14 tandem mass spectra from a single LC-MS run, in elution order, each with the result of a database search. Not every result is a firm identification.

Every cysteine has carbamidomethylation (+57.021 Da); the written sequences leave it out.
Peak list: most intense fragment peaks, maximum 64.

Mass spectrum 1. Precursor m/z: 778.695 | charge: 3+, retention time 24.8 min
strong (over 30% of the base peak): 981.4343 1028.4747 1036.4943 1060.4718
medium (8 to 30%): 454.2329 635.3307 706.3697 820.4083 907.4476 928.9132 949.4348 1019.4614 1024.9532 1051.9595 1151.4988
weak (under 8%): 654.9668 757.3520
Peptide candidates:
* TIASP(ox)GHGIMAMDESNATCGK(me)R, probability 0.15
* TIASPGHGIM(ox)AMDESNATCGK(me)R, probability 0.10
* TIASPGHGIMAM(ox)DESNATCGK(me)R, probability 0.05
* something else, probability 0.70
The site of the modification is ambiguous.
Neutral mass: 2333.063 Da
Peak annotations, taking the likeliest candidate: 454.2329 [y8++]; 635.3307 [y5+]; 706.3697 [y6+]; 820.4083 [y7+]; 907.4476 [y8+]; 981.4343 [y18++]; 1019.4614 [y9-NH3+]; 1024.9532 [y19++]; 1036.4943 [y9+]; 1051.9595 [y20-NH3++]; 1060.4718 [y20++]; 1151.4988 [y10+]

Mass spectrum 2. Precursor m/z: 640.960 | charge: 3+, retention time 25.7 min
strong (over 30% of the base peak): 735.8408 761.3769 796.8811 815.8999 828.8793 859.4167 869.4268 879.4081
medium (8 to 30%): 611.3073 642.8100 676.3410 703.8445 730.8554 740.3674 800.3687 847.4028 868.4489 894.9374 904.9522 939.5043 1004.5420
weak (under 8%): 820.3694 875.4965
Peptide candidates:
* YTGEGESEEAKE(me)GM(ox)FVK, probability 0.75
* YTGEGESEEAKEGM(ox)FVK(me), probability 0.05
* something else, probability 0.20
The site of the modification is ambiguous.
Neutral mass: 1919.858 Da
Peak annotations, taking the likeliest candidate: 642.8100 [y11++]; 703.8445 [y13-CH4SO++]; 735.8408 [y13++]; 740.3674 [y6+]; 796.8811 [y15-CH4SO++]; 800.3687 [y14++]; 820.3694 [y15-NH3++]; 828.8793 [y15++]; 847.4028 [y16-CH4SO++]; 868.4489 [y7+]; 875.4965 [y8-CH4SO+]; 879.4081 [y16++]; 939.5043 [y8+]; 1004.5420 [y9-CH4SO+]

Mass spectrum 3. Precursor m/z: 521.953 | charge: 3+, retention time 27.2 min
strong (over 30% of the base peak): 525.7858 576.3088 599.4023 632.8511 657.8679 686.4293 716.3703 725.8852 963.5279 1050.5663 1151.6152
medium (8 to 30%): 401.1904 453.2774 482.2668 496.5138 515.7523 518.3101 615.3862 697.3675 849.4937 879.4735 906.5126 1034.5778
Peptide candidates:
* IGEITSGGFSP(ox)NLKK, probability 0.65
* something else, probability 0.35
Neutral mass: 1562.837 Da
Peak annotations: 482.2668 [y9++]; 525.7858 [y10++]; 576.3088 [y11++]; 615.3862 [y5+]; 632.8511 [y12++]; 697.3675 [y13++]; 725.8852 [y14++]; 849.4937 [y7+]; 906.5126 [y8+]; 963.5279 [y9+]; 1050.5663 [y10+]; 1151.6152 [y11+]

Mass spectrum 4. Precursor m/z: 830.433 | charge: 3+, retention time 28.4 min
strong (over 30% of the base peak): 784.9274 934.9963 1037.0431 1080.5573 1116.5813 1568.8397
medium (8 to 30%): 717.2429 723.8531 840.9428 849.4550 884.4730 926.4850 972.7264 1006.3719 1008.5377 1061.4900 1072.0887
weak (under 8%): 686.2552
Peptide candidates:
* GTVASGFTAQPNGEVKEVQLKDGR selected as M+1, probability 0.90
Neutral mass: 2488.277 Da (M+1 peak)
Order not fixed by the main ion series: G1-A4, A9-Q10, P11-R24
Peak annotations: 784.9274 [y14++]; 884.4730 [y16++]; 926.4850 [y17-NH3++]; 934.9963 [y17++]; 1008.5377 [y18++]; 1037.0431 [y19++]; 1080.5573 [y20++]; 1568.8397 [y14+]

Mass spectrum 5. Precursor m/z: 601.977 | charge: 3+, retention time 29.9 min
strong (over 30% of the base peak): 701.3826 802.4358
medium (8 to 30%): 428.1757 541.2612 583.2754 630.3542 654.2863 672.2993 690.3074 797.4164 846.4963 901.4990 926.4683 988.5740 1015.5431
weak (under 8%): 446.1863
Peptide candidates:
* SSQSASAAVNVTADASIPK, probability 0.90
Neutral mass: 1802.909 Da
Peptide ends: one end was not made by the enzyme
Order not fixed by the main ion series: S1-A8, D14-K19
Peak annotations: 630.3542 [y6+]; 672.2993 [b8-H2O+]; 690.3074 [b8+]; 701.3826 [y7+]; 802.4358 [y8+]; 901.4990 [y9+]; 1015.5431 [y10+]

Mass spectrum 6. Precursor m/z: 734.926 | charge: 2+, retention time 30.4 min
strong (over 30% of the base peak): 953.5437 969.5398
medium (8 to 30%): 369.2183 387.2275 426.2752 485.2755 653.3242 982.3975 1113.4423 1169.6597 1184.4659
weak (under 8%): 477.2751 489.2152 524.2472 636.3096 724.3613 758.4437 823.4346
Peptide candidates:
* TVVSIPNGP(ox)SALAVK, probability 0.35
* something else, probability 0.65
Neutral mass: 1467.837 Da
Peak annotations: 369.2183 [b4-H2O+]; 387.2275 [b4+]; 485.2755 [y10++]; 758.4437 [y8+]; 969.5398 [y10+]; 1169.6597 [y12+]

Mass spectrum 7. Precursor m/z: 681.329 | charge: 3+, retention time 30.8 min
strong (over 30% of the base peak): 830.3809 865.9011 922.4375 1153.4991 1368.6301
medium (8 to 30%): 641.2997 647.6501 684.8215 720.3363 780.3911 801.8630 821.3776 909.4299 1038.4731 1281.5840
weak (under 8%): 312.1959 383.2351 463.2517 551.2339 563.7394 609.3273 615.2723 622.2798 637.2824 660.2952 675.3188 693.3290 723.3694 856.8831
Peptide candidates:
* TPIAGYASKDEEGNCIFR(me), probability 0.85
* something else, probability 0.15
Neutral mass: 2040.965 Da
Order not fixed by the main ion series: C15-R18
Peak annotations: 312.1959 [b3+]; 383.2351 [b4+]; 609.3273 [y4+]; 641.2997 [y10++]; 647.6501 [y17+++]; 675.3188 [prec-H2O+++]; 684.8215 [y11++]; 720.3363 [y12++]; 723.3694 [y5+]; 780.3911 [y6+]; 801.8630 [y13++]; 821.3776 [y14-H2O++]; 830.3809 [y14++]; 856.8831 [y15-H2O++]; 865.9011 [y15++]; 909.4299 [y7+]; 922.4375 [y16++]; 1038.4731 [y8+]; 1153.4991 [y9+]; 1281.5840 [y10+]; 1368.6301 [y11+]

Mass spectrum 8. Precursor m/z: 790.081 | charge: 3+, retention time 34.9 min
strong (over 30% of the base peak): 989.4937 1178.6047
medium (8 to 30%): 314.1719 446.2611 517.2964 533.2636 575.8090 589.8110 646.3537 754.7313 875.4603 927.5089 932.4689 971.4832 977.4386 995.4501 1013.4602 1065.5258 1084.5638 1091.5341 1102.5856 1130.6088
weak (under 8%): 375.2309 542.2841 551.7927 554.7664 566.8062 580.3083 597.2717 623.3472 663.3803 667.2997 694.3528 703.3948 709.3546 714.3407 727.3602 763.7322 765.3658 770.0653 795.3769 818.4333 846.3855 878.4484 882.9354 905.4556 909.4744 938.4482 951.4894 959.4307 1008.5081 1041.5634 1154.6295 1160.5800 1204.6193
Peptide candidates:
* LAELSEKGVTTIIGGGDSVAAVEK, carrying an aluminium ion in place of three protons (+23.958 Da) at an undetermined site, probability 0.90
Neutral mass: 2367.221 Da
Peak annotations: 314.1719 [b3+]; 375.2309 [y3+]; 446.2611 [y4+]; 517.2964 [y5+]; 551.7927 [y12++]; 667.2997 [b6+]; 703.3948 [y7+]; 795.3769 [b7+]; 818.4333 [y8+]; 875.4603 [y9+]; 932.4689 [y10+]; 951.4894 [b9+]; 971.4832 [y20++]; 989.4937 [y11+]; 1084.5638 [y12-H2O+]; 1102.5856 [y12+]

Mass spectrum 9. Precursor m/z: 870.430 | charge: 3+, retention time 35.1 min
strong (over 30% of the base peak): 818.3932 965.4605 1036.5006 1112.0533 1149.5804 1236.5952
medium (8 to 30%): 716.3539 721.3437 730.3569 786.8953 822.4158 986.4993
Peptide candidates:
* FTHPEDKEVATGFIAFTNSFHGR selected as M+1, probability 0.60
* something else, probability 0.40
Neutral mass: 2608.268 Da (M+1 peak)
Peak annotations: 721.3437 [b13-H2O++]; 730.3569 [b13++]; 786.8953 [b14++]; 818.3932 [y7+]; 822.4158 [b15++]; 965.4605 [y8+]; 1036.5006 [y9+]; 1112.0533 [y20++]; 1149.5804 [y10+]

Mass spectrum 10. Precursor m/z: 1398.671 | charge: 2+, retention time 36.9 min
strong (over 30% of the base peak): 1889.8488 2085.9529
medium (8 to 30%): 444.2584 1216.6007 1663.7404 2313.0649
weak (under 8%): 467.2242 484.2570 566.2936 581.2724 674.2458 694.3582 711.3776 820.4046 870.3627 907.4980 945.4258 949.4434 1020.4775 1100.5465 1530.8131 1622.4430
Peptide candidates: no reliable match
Neutral mass: 2795.327 Da

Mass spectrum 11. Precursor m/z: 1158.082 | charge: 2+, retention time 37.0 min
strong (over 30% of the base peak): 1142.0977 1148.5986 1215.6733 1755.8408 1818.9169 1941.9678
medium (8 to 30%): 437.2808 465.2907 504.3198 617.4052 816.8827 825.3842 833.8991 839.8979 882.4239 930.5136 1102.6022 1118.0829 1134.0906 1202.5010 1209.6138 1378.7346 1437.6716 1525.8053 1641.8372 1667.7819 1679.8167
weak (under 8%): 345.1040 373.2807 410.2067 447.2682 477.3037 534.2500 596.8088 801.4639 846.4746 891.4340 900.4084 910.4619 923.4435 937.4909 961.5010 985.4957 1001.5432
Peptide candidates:
* SATISVDDFYLTAEGQAELRK selected as M+1, probability 0.90
Neutral mass: 2314.149 Da (M+1 peak)
Order not fixed by the main ion series: S1-I4, S5-V6, G15-K21
Peak annotations: 801.4639 [y7+]; 930.5136 [y8+]; 1001.5432 [y9+]; 1102.6022 [y10+]; 1148.5986 [prec-H2O++]; 1215.6733 [y11+]; 1378.7346 [y12+]; 1525.8053 [y13+]; 1755.8408 [y15+]; 1941.9678 [y17+]

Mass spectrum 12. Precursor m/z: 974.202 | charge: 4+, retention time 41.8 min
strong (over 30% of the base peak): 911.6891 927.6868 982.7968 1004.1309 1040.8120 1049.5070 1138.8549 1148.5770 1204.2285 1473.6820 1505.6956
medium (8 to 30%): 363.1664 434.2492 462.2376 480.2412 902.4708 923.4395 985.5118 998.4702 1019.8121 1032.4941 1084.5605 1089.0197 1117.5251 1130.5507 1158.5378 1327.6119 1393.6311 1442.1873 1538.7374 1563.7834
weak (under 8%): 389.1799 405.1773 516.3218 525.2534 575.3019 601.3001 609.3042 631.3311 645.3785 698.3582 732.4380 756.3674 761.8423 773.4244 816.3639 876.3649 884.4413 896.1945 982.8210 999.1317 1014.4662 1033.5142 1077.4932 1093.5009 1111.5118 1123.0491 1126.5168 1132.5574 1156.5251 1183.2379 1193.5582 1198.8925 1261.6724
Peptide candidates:
* EGPPVFEQPEMTYEKLM(diox)EYGNMLVM(ox)EQENVKR, probability 0.20
* EGPPVFEQPEMTYEKLMEYGNM(diox)LVM(ox)EQENVKR, probability 0.15
* something else, probability 0.65
The site of the modification is ambiguous.
Neutral mass: 3892.779 Da
Peak annotations, taking the likeliest candidate: 363.1664 [b4-H2O+]; 405.1773 [internal-FEQ]; 462.2376 [b5-H2O+]; 480.2412 [b5+]; 516.3218 [y4+]; 525.2534 [y8++]; 601.3001 [internal-PVFEQ]; 609.3042 [b6-H2O+]; 631.3311 [y10++]; 645.3785 [y5+]; 698.3582 [internal-PPVFEQ]; 756.3674 [b7+]; 773.4244 [y6+]; 884.4413 [y7-H2O+]; 902.4708 [y7+]; 927.6868 [y30++++]; 985.5118 [y8-CH4SO+]; 1004.1309 [y24+++]; 1032.4941 [y8-NH3+]; 1049.5070 [y8+]; 1093.5009 [b10-NH3+]; 1130.5507 [y18++]; 1138.8549 [y27+++]; 1148.5770 [y9+]; 1204.2285 [y29+++]; 1261.6724 [y10+]; 1505.6956 [y24++]; 1563.7834 [y13+]

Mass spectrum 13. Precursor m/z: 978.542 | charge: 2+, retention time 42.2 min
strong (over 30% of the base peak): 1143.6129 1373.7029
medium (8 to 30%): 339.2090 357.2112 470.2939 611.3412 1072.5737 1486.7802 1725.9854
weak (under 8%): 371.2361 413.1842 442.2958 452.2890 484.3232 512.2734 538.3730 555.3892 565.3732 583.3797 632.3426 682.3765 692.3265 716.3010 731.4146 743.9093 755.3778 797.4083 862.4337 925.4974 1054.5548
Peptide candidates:
* GVSLLLPTDVVVADKFAPD, probability 0.90
Neutral mass: 1955.069 Da
Peptide ends: one end was not made by the enzyme
Order not fixed by the main ion series: G1-L4, P7-V11, V12-A13, D14-A17, P18-D19
Peak annotations: 339.2090 [b4-H2O+]; 357.2112 [b4+]; 452.2890 [b5-H2O+]; 470.2939 [b5+]; 512.2734 [internal-PTDVV]; 555.3892 [a6+]; 565.3732 [b6-H2O+]; 583.3797 [b6+]; 611.3412 [internal-PTDVVV]; 692.3265 [y6+]; 862.4337 [y8+]; 1373.7029 [y13+]; 1486.7802 [y14+]; 1725.9854 [b17+]

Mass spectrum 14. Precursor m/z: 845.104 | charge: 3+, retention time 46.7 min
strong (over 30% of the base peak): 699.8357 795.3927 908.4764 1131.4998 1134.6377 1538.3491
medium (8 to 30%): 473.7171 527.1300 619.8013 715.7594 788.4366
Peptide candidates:
* DTTEEQKNANPVALLLSSAMMLR selected as M+1, probability 0.60
* something else, probability 0.40
Neutral mass: 2532.290 Da (M+1 peak)
Peak annotations: 473.7171 [b8++]; 699.8357 [b13++]; 795.3927 [y7+]; 908.4764 [y8+]; 1131.4998 [b10+]; 1134.6377 [y10+]

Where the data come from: Derived from Arabidopsis thaliana. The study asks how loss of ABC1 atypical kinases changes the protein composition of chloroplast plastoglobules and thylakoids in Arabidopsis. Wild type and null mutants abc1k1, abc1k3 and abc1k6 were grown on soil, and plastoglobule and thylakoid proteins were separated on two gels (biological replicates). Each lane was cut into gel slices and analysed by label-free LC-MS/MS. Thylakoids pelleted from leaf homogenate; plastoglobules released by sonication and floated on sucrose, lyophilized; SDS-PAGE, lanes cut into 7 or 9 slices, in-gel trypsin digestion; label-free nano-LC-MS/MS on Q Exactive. Conditions of this sample: strain: Col-0; time: 2.5 weeks growth; medium: soil, 16 hour photoperiod. Proteins were cut into peptides with trypsin. MS instrument: Q Exactive.